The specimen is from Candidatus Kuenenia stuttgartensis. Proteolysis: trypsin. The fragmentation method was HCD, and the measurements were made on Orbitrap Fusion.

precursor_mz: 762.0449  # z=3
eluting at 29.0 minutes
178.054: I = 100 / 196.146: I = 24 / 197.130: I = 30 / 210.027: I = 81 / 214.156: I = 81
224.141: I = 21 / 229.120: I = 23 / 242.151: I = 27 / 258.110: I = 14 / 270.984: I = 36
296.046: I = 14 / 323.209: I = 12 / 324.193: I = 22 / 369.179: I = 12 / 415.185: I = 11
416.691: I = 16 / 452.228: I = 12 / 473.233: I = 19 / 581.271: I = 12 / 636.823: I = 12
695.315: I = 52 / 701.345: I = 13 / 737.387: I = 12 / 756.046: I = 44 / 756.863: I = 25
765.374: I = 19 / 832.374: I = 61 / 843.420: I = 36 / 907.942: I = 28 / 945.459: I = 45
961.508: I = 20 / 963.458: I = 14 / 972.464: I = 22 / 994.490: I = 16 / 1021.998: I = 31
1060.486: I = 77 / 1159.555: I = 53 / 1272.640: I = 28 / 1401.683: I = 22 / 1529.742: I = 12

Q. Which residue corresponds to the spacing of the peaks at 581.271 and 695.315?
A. It works out to 114.044, which fits asparagine (N) (residue mass 114.043).

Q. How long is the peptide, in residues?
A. The peptide is 19 residues long.

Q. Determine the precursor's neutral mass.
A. 2283.113 Da; that is (m/z − 1.00728) times 3.

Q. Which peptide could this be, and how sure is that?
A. QIVEEGVQELVDLHNEYNR, very strong, 99%

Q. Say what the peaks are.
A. {"214.156": "a2+", "224.141": "b2-H2O+", "229.120": "int(VE)", "242.151": "b2+", "258.110": "int(QE)", "323.209": "b3-H2O+", "324.193": "b3-NH3+", "415.185": "int(VEEG)", "416.691": "y6++", "452.228": "y3+", "473.233": "y7++", "581.271": "y4+", "636.823": "y10++", "695.315": "y5+", "701.345": "y11++", "737.387": "b7-H2O+", "756.046": "prec-H2O+++", "756.863": "y12-NH3++", "765.374": "y12++", "832.374": "y6+", "843.420": "y14++", "907.942": "y15++", "945.459": "y7+", "963.458": "y16-H2O++", "972.464": "y16++", "994.490": "b9-H2O+", "1021.998": "y17++", "1060.486": "y8+", "1159.555": "y9+", "1272.640": "y10+", "1401.683": "y11+", "1529.742": "y12+"}

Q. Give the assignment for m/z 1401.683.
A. Peak m/z 1401.683 -> y11+: the last 11 residues (ELVDLHNEYNR), charge 1+.

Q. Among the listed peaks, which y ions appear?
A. y3, y4, y5, y6, y7, y8, y9, y10, y11, y12, y14, y15, y16 and y17.

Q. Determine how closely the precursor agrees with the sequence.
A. Expected m/z 762.0450; deviation -0.1 ppm.

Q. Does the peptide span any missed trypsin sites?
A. None were missed.